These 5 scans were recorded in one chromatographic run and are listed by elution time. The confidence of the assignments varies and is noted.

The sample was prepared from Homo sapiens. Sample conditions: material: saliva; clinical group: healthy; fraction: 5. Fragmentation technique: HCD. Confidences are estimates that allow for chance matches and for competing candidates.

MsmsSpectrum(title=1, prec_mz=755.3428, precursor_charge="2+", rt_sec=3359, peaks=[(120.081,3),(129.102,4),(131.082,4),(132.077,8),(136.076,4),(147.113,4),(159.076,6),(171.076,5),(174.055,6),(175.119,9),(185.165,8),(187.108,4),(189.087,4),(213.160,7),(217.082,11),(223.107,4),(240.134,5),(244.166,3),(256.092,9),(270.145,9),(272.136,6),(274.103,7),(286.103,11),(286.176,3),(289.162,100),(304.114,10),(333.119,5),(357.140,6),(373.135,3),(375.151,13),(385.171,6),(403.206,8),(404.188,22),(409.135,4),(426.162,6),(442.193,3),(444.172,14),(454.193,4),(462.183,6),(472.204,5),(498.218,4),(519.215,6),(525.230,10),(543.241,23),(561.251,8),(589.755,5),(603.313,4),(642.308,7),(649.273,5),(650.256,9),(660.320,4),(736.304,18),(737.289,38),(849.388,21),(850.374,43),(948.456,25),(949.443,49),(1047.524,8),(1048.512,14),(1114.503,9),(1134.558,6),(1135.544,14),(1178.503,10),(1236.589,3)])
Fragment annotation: 175.119 = y1 +R | 289.162 = y2 +N | 404.188 = y3 +N(deam) | 519.215 = y4 +D | 650.256 = y5 +M | 737.289 = y6 +S | 850.374 = y7 +L | 949.443 = y8 +V | 1048.512 = y9 +V | 1135.544 = y10 +S | 1236.589 = y11 +T | 159.076 = b2 +AS | 274.103 = b3 +D | 375.151 = b4 +T | 462.183 = b5 +S | 561.251 = b6 +V | 660.320 = b7 +V | 272.136 = y2-NH3 | 256.092 = b3-H2O | 357.140 = b4-H2O | 444.172 = b5-H2O | 543.241 = b6-H2O | 642.308 = b7-H2O | 131.082 = a2 | 171.076 = TS-H2O internal | 185.165 = VL-CO internal | 187.108 = SV internal | 189.087 = TS internal | 213.160 = VL internal | 217.082 = DT internal | 286.103 = SDT-H2O internal | 286.176 = SVV internal | 304.114 = SDT internal
Peptide: ASDTSVVLSMDN(deam)NR [0.99]
Precursor error: -4.4 ppm
Stretches of unproven order: A1-S2

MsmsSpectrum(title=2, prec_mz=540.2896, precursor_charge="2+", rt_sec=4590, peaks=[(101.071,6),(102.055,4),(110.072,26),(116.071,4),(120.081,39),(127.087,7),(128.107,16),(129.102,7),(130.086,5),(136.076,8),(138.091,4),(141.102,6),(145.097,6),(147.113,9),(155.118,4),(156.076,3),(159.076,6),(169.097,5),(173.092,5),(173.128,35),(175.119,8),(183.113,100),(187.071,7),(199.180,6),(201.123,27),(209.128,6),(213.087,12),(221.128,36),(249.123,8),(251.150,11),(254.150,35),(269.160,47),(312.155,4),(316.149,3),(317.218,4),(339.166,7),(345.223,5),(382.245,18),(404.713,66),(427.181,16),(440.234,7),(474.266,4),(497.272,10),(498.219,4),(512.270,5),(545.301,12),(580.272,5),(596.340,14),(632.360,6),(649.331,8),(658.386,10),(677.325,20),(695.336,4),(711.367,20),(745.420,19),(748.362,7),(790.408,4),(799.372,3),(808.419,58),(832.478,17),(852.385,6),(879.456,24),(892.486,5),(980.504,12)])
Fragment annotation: 269.160 = y2 +HL | 382.245 = y3 +L | 497.272 = y4 +D | 596.340 = y5 +V | 711.367 = y6 +D | 808.419 = y7 +P | 404.713 = y7++ | 879.456 = y8 +A | 440.234 = y8++ | 980.504 = y9 +T | 201.123 = b2 +VT | 251.150 = y2-H2O | 790.408 = y7-H2O | 183.113 = b2-H2O | 254.150 = b3-H2O | 173.128 = a2 | 141.102 = AP-CO internal | 145.097 = TA-CO internal | 169.097 = AP internal | 173.092 = TA internal | 213.087 = PD internal | 312.155 = PDV internal | 427.181 = PDVD internal | 677.325 = PDVDLH internal | 110.072 = imm H
Peptide: VTAPDVDLHL [0.99]
Precursor error: -1.1 ppm
Stretches of unproven order: H9-L10

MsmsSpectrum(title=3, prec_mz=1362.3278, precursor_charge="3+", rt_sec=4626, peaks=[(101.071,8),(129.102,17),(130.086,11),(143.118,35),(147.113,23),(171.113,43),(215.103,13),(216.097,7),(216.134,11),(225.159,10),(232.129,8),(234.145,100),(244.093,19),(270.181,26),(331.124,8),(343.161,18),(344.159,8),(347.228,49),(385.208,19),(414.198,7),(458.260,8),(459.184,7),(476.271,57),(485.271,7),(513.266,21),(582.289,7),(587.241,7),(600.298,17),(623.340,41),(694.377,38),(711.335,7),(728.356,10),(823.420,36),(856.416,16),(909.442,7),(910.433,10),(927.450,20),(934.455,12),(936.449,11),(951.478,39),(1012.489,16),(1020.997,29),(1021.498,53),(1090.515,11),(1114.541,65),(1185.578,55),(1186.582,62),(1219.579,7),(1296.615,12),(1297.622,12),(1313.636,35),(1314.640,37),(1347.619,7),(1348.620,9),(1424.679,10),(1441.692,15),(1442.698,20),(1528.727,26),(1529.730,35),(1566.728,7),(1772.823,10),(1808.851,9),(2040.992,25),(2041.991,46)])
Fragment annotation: 147.113 = y1 +K | 234.145 = y2 +S | 347.228 = y3 +I | 476.271 = y4 +E | 623.340 = y5 +F | 694.377 = y6 +A | 823.420 = y7 +E | 951.478 = y8 +Q | 1114.541 = y9 +Y | 1185.578 = y10 +A | 1313.636 = y11 +Q | 1441.692 = y12 +Q | 1528.727 = y13 +S | 1021.498 = y18++ | 129.102 = y1-H2O | 130.086 = y1-NH3 | 216.134 = y2-H2O | 458.260 = y4-H2O | 934.455 = y8-NH3 | 1296.615 = y11-NH3 | 1424.679 = y12-NH3 | 1012.489 = y18-H2O++ | 143.118 = VA-CO internal | 171.113 = VA internal | 215.103 = VD internal | 216.097 = SQ internal | 244.093 = AGD internal | 270.181 = GIV internal | 344.159 = SQQ internal | 385.208 = GIVD internal | 101.071 = imm Q | 1186.582 = y10 13C | 1297.622 = y11-NH3 13C | 1314.640 = y11 13C | 1442.698 = y12 13C | 1529.730 = y13 13C
Peptide: KGDYYRYLAEVAAGDDKKGIVDQ(deam)SQQAYQEAFEISK [0.65] / KGDYYRYLAEVAAGDDKKGIVDQSQQAYQEAFEISK as its M+1 isotope [0.20]

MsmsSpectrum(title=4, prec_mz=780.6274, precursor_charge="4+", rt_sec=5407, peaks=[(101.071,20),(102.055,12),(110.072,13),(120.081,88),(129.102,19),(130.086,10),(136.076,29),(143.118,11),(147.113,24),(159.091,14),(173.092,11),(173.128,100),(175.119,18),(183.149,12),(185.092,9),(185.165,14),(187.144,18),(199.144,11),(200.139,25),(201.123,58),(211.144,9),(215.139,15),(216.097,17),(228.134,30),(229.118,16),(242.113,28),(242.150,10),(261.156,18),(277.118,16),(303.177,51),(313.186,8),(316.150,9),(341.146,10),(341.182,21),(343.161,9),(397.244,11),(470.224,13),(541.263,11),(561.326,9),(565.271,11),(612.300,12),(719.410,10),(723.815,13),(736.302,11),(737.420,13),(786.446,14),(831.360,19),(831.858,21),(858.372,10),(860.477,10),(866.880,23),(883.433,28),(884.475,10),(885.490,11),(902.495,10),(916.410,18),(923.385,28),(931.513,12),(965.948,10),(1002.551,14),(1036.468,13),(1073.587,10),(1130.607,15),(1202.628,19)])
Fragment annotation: 175.119 = y1 +R | 303.177 = y2 +Q | 565.271 = y4 +FD | 923.385 = y8 | 1036.468 = y9 +L | 723.815 = y13++ | 831.360 = y15++ +TN | 866.880 = y16++ +A | 916.410 = y17++ +V | 965.948 = y18++ +V | 201.123 = b2 +SL | 858.372 = y16-NH3++ | 397.244 = b4-H2O | 173.128 = a2 | 173.092 = AT internal | 187.144 = LT-CO internal | 199.144 = VV internal | 215.139 = LT internal | 216.097 = TN internal | 228.134 = LGG internal | 229.118 = ID internal | 277.118 = FE internal | 343.161 = IDN internal | 101.071 = imm Q | 102.055 = imm E | 110.072 = imm H | 120.081 = imm F | 831.858 = y15++ 13C
Peptide: SLLTIDNGVFEVVATNGDTHLGGEDFDQR [0.90]
Precursor error: -1.2 ppm
Stretches of unproven order: S1-L2, L3-E11, T15-N16, G17-H20, G22-D25, F26-D27

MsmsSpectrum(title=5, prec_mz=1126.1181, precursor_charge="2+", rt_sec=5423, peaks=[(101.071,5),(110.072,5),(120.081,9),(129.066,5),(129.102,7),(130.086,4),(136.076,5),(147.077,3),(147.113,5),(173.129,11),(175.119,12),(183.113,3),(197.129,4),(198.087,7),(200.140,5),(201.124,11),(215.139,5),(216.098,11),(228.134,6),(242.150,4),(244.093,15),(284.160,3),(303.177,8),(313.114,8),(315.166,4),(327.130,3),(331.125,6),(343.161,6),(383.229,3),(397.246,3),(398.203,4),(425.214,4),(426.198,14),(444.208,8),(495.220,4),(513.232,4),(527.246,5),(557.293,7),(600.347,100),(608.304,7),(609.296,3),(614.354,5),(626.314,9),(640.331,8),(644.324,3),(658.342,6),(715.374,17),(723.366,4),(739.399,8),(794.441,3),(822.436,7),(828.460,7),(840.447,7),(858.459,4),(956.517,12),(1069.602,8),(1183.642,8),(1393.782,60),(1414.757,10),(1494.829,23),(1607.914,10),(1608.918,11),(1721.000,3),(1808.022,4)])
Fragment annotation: 175.119 = y1 +R | 303.177 = y2 +Q | 600.347 = y5 +PSI | 715.374 = y6 +D | 828.460 = y7 +I | 956.517 = y8 +Q | 1069.602 = y9 +L | 1183.642 = y10 +N | 1393.782 = y12 +PL | 1494.829 = y13 +T | 1607.914 = y14 +L | 1721.000 = y15 +L | 1808.022 = y16 +S | 201.124 = b2 +TV | 315.166 = b3 +N | 444.208 = b4 +Q(deam) | 644.324 = b6 +SL | 858.459 = b8 +LT | 183.113 = b2-H2O | 426.198 = b4-H2O | 513.232 = b5-H2O | 626.314 = b6-H2O | 739.399 = b7-H2O | 840.447 = b8-H2O | 173.129 = a2 | 197.129 = LT-H2O internal | 200.140 = LN-CO internal | 215.139 = LT internal | 216.098 = NQ(deam)-CO internal | 228.134 = LN internal | 242.150 = LQ internal | 244.093 = NQ(deam) internal | 313.114 = NQ(deam)S-H2O internal | 331.125 = NQ(deam)S internal | 343.161 = VNQ(deam) internal | 101.071 = imm Q | 1608.918 = y14 13C
Peptide: TVNQ(deam)SLLTPLNLQIDPSIQR [0.90] / TVN(deam)QSLLTPLNLQIDPSIQR [0.05]
Precursor error: -0.1 ppm
Stretches of unproven order: T1-V2, P9-L10, P16-I18